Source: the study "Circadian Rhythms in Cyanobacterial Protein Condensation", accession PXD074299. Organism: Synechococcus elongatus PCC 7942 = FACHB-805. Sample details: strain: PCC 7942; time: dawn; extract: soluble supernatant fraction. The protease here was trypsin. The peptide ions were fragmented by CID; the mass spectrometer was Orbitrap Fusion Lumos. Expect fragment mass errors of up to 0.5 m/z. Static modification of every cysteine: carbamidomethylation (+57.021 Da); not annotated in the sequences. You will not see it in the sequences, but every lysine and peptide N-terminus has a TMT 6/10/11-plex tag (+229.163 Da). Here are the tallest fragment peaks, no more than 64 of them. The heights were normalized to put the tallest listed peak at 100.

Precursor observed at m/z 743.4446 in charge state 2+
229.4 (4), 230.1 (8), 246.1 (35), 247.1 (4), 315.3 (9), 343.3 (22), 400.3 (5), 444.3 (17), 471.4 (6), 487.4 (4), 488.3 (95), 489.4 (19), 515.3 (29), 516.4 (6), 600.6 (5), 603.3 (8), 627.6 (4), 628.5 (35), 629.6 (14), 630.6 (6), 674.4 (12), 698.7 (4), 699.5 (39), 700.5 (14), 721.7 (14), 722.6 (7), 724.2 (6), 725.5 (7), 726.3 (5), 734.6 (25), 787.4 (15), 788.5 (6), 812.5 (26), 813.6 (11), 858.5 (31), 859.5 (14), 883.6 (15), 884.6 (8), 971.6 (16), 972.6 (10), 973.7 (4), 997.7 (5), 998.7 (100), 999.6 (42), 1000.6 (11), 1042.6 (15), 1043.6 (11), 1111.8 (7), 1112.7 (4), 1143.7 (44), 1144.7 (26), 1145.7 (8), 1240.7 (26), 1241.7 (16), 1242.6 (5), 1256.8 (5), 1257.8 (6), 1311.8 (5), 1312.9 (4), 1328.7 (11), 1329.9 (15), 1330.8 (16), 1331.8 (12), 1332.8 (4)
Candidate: LTAIALADLEAR [99%]
Modifications: only the fixed ones; Calculated mass: 1484.8765 Da; Cleavages seen: 11 of 11; Protein: DUF3086 domain-containing protein (Synpcc7942_0380, Q31RA7); Taxon: Synechococcus elongatus; Observed mass: 1484.875 Da; Order taken from the database: none
Annotated peaks: 998.7 b(8), 488.3 y(4), 1143.7 y(11), 999.6 b(8) 13C, 699.5 b(5), 628.5 b(4), 246.1 y(2), 858.5 y(8), 515.3 b(3), 812.5 b(6), 1240.7 b(10), 1144.7 y(11) 13C, 734.6 parent-H2O(2+), 343.3 b(1), 489.4 y(4) 13C, 444.3 b(2), 971.6 y(9), 1241.7 b(10) 13C, 883.6 b(7), 1042.6 y(10), 787.4 y(7), 859.5 y(8) 13C, 700.5 b(5) 13C, 629.6 b(4) 13C, 674.4 y(6), 813.6 b(6) 13C, 1043.6 y(10) 13C, 972.6 y(9) 13C, 315.3 a(1), 884.6 b(7) 13C, 603.3 y(5), 1111.8 b(9), 516.4 b(3) 13C, 471.4 y(4)-NH3, 788.5 y(7) 13C, 1311.8 b(11), 487.4 a(3), 1312.9 b(11) 13C, 1112.7 b(9) 13C